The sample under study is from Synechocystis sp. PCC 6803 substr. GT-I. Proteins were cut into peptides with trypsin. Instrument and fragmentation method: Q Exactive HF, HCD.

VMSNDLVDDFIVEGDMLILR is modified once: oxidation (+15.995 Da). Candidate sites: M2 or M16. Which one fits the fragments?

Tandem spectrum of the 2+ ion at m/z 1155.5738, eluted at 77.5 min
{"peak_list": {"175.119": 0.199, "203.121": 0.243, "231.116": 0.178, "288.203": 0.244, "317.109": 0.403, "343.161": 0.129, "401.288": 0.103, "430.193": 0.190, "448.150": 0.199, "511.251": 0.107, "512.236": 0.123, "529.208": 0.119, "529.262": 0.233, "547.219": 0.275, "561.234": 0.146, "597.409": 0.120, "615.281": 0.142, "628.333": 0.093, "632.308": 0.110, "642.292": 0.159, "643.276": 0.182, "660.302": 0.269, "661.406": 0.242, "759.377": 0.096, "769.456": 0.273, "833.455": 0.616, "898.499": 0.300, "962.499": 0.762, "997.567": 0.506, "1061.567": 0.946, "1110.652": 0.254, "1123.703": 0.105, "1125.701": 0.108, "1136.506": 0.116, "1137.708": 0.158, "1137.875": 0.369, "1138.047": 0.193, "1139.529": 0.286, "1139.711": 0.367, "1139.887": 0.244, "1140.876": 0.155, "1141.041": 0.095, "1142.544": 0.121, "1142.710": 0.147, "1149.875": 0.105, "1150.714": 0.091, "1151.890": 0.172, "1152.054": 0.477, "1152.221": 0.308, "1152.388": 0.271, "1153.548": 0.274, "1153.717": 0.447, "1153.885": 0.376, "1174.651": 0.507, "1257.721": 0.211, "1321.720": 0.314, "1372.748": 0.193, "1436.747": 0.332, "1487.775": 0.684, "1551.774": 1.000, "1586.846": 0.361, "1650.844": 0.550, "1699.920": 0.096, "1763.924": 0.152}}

Agreement with y8 at 962.499, y9 at 1061.567 and y13 at 1551.774 is found for M16 but not for M2. The position is M16, as in VMSNDLVDDFIVEGDM(+15.99)LILR.

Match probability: 99%
Assigned peaks: 175.12 = y1, 203.12 = a2, 231.12 = b2, 288.20 = y2, 317.11 = SND internal, 343.16 = NDL internal, 401.29 = y3, 430.19 = SNDL internal, 448.15 = MSND internal, 529.21 = b5-H2O, 547.22 = b5, 597.41 = y5-CH4SO, 632.31 = a6, 642.29 = b6-H2O, 643.28 = b6-NH3, 660.30 = b6, 661.41 = y5, 759.38 = b7, 769.46 = y7-CH4SO, 833.46 = y7, 898.50 = y8-CH4SO, 962.50 = y8, 997.57 = y9-CH4SO, 1061.57 = y9, 1110.65 = y10-CH4SO, 1174.65 = y10, 1257.72 = y11-CH4SO, 1321.72 = y11, 1372.75 = y12-CH4SO, 1436.75 = y12, 1487.78 = y13-CH4SO, 1551.77 = y13, 1586.85 = y14-CH4SO, 1650.84 = y14, 1699.92 = y15-CH4SO, 1763.92 = y15